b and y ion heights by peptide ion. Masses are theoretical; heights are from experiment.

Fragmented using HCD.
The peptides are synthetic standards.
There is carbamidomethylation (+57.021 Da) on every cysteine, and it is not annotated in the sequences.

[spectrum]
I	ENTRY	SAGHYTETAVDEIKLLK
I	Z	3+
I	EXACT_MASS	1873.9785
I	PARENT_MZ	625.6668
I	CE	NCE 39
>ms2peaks
147.113 [801] = y1+
159.076 [224] = b2+
187.144 [35] = y3++
260.197 [431] = y2+
307.734 [42] = y5++
353.157 [1000] = b4+
373.281 [483] = y3+
373.659 [70] = b7++
424.183 [194] = b8++
429.768 [139] = y7++
459.701 [82] = b9++
479.303 [57] = y8++
501.376 [678] = y4+
516.220 [974] = b5+
614.460 [399] = y5+
617.268 [531] = b6+
680.390 [167] = y12++
743.503 [293] = y6+
746.310 [689] = b7+
847.358 [526] = b8+
858.529 [889] = y7+
894.481 [37] = y16++
918.395 [538] = b9+
957.598 [267] = y8+
1017.464 [97] = b10+
1028.635 [123] = y9+
1132.491 [99] = b11+
1261.533 [85] = b12+

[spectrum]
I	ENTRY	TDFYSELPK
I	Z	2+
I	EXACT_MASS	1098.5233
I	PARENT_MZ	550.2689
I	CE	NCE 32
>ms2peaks
147.113 [94] = y1+
217.082 [835] = b2+
244.166 [1000] = y2+
357.250 [175] = y3+
364.150 [159] = b3+
368.697 [5] = y6++
442.232 [35] = y7++
486.292 [67] = y4+
527.214 [90] = b4+
573.324 [585] = y5+
614.246 [8] = b5+
736.388 [593] = y6+
743.288 [5] = b6+
883.456 [560] = y7+
998.483 [134] = y8+

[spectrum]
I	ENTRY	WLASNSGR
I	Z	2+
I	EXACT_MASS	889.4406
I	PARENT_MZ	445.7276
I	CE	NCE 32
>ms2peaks
175.119 [32] = y1+
232.140 [16] = y2+
300.171 [71] = b2+
319.172 [25] = y3+
371.208 [14] = b3+
433.215 [43] = y4+
520.247 [229] = y5+
591.284 [1000] = y6+
704.369 [390] = y7+

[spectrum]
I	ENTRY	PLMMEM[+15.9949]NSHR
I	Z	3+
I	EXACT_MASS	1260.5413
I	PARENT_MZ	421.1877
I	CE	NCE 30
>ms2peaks
156.593 [58] = y2++
175.119 [1000] = y1+
200.109 [168] = y3++
211.144 [950] = b2+
312.178 [485] = y2+
330.648 [162] = y5++
342.185 [554] = b3+
395.169 [230] = y6++
399.210 [843] = y3+
460.689 [599] = y7++
473.225 [206] = b4+
513.253 [900] = y4+
526.210 [564] = y8++
582.752 [83] = y9++
602.268 [317] = b5+
660.288 [420] = y5+
789.331 [785] = y6+
920.371 [591] = y7+